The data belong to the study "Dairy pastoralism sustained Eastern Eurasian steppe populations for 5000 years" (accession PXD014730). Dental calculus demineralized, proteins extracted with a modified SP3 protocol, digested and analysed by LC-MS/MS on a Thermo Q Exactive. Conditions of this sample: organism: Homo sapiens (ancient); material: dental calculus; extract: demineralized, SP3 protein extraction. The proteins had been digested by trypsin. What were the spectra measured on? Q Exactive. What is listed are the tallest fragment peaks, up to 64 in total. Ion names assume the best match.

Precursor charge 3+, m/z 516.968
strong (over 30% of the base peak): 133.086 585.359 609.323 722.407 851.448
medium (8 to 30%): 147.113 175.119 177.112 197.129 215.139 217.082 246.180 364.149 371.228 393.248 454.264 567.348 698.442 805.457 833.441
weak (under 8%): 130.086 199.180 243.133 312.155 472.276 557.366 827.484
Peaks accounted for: y1 147.113 | y2 246.180 | y3 393.248 | y3 2+ 197.129 | y5 609.323 | y6 722.407 | y7 851.448 | b3 371.228 | b4 472.276 | b5 585.359 | b6 698.442 | b7 827.484 | y1-NH3 130.086 | y7-H2O 833.441 | b3-H2O 2+ 177.112 | b4-H2O 454.264 | b5-H2O 567.348 | a5 557.366 | internal LT 215.139 | internal SE 217.082 | internal EL 243.133 | internal SEF 364.149
Possible identities:
#1 KELTLLELSEFVK | weak
#2 KELTLIELSEFVK | weak
The I/L forms fit the peaks equally well.